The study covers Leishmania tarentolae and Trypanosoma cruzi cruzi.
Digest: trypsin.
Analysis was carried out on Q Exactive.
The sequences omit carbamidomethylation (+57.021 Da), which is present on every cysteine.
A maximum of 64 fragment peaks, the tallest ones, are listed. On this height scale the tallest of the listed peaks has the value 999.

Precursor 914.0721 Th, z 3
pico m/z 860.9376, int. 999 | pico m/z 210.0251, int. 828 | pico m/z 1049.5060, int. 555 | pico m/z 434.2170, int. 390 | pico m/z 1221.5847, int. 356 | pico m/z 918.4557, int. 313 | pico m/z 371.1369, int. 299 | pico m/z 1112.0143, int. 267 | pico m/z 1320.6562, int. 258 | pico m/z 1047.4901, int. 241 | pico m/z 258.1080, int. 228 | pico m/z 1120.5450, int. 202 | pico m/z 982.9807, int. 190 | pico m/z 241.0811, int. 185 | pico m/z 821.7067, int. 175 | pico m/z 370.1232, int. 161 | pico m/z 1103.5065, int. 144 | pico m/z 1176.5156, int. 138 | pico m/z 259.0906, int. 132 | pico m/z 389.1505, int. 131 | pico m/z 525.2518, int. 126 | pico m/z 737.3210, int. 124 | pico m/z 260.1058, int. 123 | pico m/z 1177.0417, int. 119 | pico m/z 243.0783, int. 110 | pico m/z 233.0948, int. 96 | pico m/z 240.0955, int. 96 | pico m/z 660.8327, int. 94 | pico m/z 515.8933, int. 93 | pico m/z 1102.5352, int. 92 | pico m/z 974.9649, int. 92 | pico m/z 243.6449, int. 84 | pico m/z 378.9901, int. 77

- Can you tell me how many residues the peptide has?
  25 residues.

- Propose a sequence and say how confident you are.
  EMQEEEEDPFGVVTAPSKSTN[+0.9840]GAMR, probability 0.95

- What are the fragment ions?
  233.0948 a2 | 240.0955 internal QE-18 | 241.0811 internal EE-18 | 243.0783 b2-18 | 258.1080 internal QE | 259.0906 internal EE | 260.1058 internal MQ | 371.1369 b3-18 | 389.1505 b3 | 434.2170 y4 | 525.2518 y10^2 | 660.8327 y13^2 | 737.3210 y7 | 860.9376 y17^2 | 918.4557 y18^2 | 982.9807 y19^2 | 1047.4901 y20^2 | 1049.5060 y10 | 1102.5352 y11-18 | 1103.5065 y11-17 | 1112.0143 y21^2 | 1120.5450 y11 | 1176.5156 y22^2 | 1221.5847 y12 | 1320.6562 y13

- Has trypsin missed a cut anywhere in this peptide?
  Yes, 1; the enzyme did not cut after K18.

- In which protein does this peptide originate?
  Uncharacterized protein (ECC02_001558, A0A7J6YGG4, Trypanosoma cruzi), residues 135 to 159 (shared; other genes: 1).